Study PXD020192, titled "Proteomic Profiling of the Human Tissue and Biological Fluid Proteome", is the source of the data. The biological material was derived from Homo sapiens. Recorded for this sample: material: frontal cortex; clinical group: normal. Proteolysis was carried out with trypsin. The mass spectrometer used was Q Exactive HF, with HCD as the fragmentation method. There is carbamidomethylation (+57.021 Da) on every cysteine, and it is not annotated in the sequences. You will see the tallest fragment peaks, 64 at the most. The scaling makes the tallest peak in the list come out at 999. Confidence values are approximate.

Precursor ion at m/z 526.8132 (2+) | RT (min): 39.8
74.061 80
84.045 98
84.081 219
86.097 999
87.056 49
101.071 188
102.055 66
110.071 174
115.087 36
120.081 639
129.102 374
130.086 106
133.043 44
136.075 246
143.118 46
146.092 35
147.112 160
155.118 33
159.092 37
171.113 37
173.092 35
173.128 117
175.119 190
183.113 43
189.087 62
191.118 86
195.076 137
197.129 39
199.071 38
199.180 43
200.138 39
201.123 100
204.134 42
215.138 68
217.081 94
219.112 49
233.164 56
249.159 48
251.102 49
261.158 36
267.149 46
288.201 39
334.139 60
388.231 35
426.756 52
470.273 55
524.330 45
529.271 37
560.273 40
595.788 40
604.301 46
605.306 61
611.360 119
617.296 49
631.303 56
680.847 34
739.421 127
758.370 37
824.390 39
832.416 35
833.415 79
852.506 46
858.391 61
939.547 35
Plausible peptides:
#1 LSIQSHVIR (99%)
PTMs: none | Elemental formula: C46H81N15O13 | Calculated mass: 1051.6138 Da | Intensity explained: 38% | Source protein: Pyridoxal kinase (PDXK, O00764) | Residues: 8-16 | Precursor neutral mass: 1051.612 Da
Ion assignments: 84.045 imm. Q-NH3 | 86.097 imm. L/I | 101.071 imm. Q | 110.071 imm. H | 173.128 a2+ | 175.119 y1+ | 183.113 b2-H2O+ | 201.123 b2+ | 288.201 y2+ | 426.756 y7++ | 470.273 y8++ | 524.330 y4+ | 611.360 y5+ | 739.421 y6+ | 852.506 y7+